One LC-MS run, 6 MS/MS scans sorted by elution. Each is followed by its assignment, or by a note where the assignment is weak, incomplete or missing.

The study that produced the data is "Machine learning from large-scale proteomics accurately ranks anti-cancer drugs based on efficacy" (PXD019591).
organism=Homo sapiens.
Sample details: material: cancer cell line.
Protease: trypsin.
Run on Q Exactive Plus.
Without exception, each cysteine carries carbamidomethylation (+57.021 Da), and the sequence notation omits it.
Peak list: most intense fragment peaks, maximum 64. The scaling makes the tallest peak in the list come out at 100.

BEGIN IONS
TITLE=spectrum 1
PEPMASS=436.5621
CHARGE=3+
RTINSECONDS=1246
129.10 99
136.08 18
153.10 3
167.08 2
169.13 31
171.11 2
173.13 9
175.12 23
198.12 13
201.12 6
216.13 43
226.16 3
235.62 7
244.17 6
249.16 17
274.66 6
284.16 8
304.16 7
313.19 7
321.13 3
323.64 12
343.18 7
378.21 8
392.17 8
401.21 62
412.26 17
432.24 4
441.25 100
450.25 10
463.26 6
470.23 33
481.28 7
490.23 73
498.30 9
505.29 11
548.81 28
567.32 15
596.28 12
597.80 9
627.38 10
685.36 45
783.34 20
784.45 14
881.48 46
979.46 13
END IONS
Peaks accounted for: a2 = 173.13 | y1 = 175.12 | internal SK-H2O = 198.12 | internal SK = 216.13 | internal KP = 226.16 | y4-H3PO4 2+ = 235.62 | internal PVS = 284.16 | y2 = 304.16 | internal SKP = 313.19 | y6-H3PO4 2+ = 343.18 | y6 2+ = 392.17 | y3 = 401.21 | internal SKPV = 412.26 | y8-H3PO4 2+ = 441.25 | y4-H3PO4 = 470.23 | y8 2+ = 490.23 | y9-H3PO4 2+ = 505.29 | y10-H3PO4 2+ = 548.81 | y10 2+ = 597.80 | y6-H3PO4 = 685.36 | y6 = 783.34 | y8-H3PO4 = 881.48 | y8 = 979.46
Candidate peptides:
- ISKPVSKS(+79.97)PER	0.99
Modifications: phosphorylation on S8
Intensity explained: 66%
From protein: AT-rich interactive domain-containing protein 4B (ARID4B, Q4LE39)
Protein positions: 771-781
Taxon: Homo sapiens

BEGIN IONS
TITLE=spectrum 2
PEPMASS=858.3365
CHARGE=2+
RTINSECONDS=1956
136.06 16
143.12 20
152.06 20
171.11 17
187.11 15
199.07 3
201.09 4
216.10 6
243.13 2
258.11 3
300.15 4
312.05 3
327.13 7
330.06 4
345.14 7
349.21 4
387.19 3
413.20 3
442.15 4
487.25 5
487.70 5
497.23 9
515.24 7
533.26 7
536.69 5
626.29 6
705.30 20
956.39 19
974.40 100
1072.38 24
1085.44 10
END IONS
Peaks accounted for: a2 = 143.12 | b2 = 171.11 | internal AE = 201.09 | internal SGA = 216.10 | internal LE = 243.13 | internal GAE = 258.11 | b3 = 300.15 | internal PGDG = 327.13 | internal ESGA = 345.14 | y3 = 349.21 | b4 = 387.19 | internal PGDGD = 442.15 | a6 = 487.25 | y10-H3PO4 2+ = 487.70 | b6-H2O = 497.23 | b6 = 515.24 | y5-H3PO4 = 533.26 | y10 2+ = 536.69 | y7-H3PO4 = 705.30 | y10-H3PO4 = 974.40 | y10 = 1072.38 | b12 = 1085.44
Candidate peptides:
- GLESGAEPGDGDS(+79.97)DTTK	0.95
Modifications: phosphorylation on S13
Intensity explained: 75%
From protein: H/ACA ribonucleoprotein complex subunit DKC1 (DKC1, O60832)
Protein positions: 482-498
Taxon: Homo sapiens

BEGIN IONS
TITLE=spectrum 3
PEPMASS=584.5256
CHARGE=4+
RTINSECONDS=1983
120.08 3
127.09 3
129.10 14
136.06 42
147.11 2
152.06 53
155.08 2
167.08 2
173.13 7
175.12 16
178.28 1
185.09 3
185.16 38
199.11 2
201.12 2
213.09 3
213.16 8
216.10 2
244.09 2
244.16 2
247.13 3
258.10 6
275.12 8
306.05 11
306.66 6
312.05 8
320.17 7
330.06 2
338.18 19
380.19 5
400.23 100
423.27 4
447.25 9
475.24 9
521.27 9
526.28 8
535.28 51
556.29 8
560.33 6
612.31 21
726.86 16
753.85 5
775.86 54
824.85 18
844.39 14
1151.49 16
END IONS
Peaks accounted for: internal LS-CO = 173.13 | y1 = 175.12 | internal PD-CO = 185.09 | a2 = 185.16 | internal LS = 201.12 | internal PD = 213.09 | b2 = 213.16 | internal HH-CO = 247.13 | internal HH = 275.12 | y5 2+ = 306.66 | internal SLH-H2O = 320.17 | internal SLH = 338.18 | y3 = 400.23 | internal SLHH = 475.24 | y5 = 612.31 | y14-H3PO4 2+ = 775.86 | y14 2+ = 824.85 | y15-H3PO4 2+ = 844.39
Candidate peptides:
- VLSLHHPPDRTSDST(+79.97)PDPQR	0.30
- VLSLHHPPDRTSDS(+79.97)TPDPQR	0.25
- VLSLHHPPDRTS(+79.97)DSTPDPQR	0.25
- VLSLHHPPDRT(+79.97)SDSTPDPQR	0.10
From protein: Nuclear pore complex protein Nup98-Nup96 (NUP98, P52948)
Protein positions: 1758-1777
Taxon: Homo sapiens

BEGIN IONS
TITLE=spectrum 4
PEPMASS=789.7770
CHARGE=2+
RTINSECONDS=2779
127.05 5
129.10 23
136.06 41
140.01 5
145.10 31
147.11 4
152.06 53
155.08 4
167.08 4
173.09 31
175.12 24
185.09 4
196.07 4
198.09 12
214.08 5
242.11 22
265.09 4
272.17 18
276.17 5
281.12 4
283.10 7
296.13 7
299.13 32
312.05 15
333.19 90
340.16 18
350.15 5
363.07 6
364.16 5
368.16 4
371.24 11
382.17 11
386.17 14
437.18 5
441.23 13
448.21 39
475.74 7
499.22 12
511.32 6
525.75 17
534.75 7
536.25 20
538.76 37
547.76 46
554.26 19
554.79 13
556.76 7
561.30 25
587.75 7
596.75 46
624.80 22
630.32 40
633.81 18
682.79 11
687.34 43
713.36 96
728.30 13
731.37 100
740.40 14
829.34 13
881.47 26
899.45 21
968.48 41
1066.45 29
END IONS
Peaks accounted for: a2 = 145.10 | b2-H2O = 155.08 | b2 = 173.09 | y1 = 175.12 | b3-H3PO4 = 242.11 | y2 = 276.17 | b4-H3PO4 = 299.13 | y3 = 333.19 | b5-H3PO4 = 386.17 | y4 = 448.21 | y9-H3PO4 2+ = 499.22 | y5 = 561.30 | y6-H3PO4 = 630.32 | y6 = 728.30 | y7-H3PO4 = 731.37 | y7 = 829.34
Candidate peptides:
- TAS(+79.97)GSS(+79.97)VTS(+79.97)LDGTR	0.75
- TASGS(+79.97)S(+79.97)VTS(+79.97)LDGTR	0.10
- TAS(+79.97)GS(+79.97)SVTS(+79.97)LDGTR	0.05
From protein: Protein NDRG1 (NDRG1, Q92597)
Protein positions: 328-341
Taxon: Homo sapiens

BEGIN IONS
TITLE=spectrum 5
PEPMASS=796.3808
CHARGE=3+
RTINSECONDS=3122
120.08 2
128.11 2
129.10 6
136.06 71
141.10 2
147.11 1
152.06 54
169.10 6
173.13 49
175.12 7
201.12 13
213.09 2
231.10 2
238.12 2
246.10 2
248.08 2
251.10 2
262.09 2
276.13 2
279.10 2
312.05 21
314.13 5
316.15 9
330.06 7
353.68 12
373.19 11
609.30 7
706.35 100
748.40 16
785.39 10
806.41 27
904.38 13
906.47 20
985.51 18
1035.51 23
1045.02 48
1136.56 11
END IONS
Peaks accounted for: F immonium = 120.08 | internal PA-CO = 141.10 | internal PA = 169.10 | a2 = 173.13 | y1 = 175.12 | b2 = 201.12 | internal TE-H2O = 213.09 | internal TE = 231.10 | internal DY-CO = 251.10 | internal DY = 279.10 | b3 = 316.15 | y6 2+ = 353.68 | y3-H2O = 373.19 | y5 = 609.30 | y6 = 706.35 | b6 = 748.40 | y8 = 906.47 | b9-H3PO4 = 985.51 | y9 = 1035.51 | y19-H3PO4 2+ = 1045.02 | y10 = 1136.56
Candidate peptides:
- TVDYIRPAS(+79.97)PATETVPAFSER	0.99
Modifications: phosphorylation on S9
Intensity explained: 61%
From protein: Staphylococcal nuclease domain-containing protein 1 (SND1, Q7KZF4)
Protein positions: 418-438
Taxon: Homo sapiens

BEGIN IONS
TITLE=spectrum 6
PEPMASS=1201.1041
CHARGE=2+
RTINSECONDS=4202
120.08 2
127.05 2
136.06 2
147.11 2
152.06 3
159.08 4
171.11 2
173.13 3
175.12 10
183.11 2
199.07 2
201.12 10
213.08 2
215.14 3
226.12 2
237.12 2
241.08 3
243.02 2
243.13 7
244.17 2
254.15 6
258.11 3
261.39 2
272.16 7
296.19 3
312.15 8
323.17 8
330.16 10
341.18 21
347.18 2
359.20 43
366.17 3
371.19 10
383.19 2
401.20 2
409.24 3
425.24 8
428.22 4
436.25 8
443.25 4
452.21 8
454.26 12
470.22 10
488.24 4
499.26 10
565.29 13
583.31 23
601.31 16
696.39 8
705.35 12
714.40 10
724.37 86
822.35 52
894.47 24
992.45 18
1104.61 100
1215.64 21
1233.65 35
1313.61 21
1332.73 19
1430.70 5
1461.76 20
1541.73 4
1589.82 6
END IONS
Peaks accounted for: b2 = 159.08 | internal LG = 171.11 | internal LS-CO = 173.13 | y1 = 175.12 | internal LS-H2O = 183.11 | internal LS = 201.12 | internal LE-CO = 215.14 | internal PQ = 226.12 | internal LE = 243.13 | a3 = 244.17 | b3-H2O = 254.15 | internal QE = 258.11 | b3 = 272.16 | internal SLE-H2O = 312.15 | internal SLE = 330.16 | b4-H2O = 341.18 | y3 = 359.20 | internal ELQ = 371.19 | y4-H3PO4 = 428.22 | internal LSLE = 443.25 | b5-H2O = 454.26 | y5-H3PO4 = 499.26 | b6-H2O = 583.31 | b6 = 601.31 | b7-H2O = 696.39 | b7 = 714.40 | y7-H3PO4 = 724.37 | y7 = 822.35 | y9-H3PO4 = 894.47 | y9 = 992.45 | y11-H3PO4 = 1104.61 | y12-H3PO4 = 1233.65 | y12-H2O = 1313.61 | y13-H3PO4 = 1332.73 | y13 = 1430.70 | y14-H3PO4 = 1461.76 | y14-H2O = 1541.73 | y15-H3PO4 = 1589.82
Candidate peptides:
- SALSLELQEVEPLGLPQAS(+79.97)PSR	0.99
Modifications: phosphorylation on S19
Intensity explained: 83%
From protein: Enhancer of mRNA-decapping protein 4 (EDC4, Q6P2E9)
Protein positions: 705-726
Taxon: Homo sapiens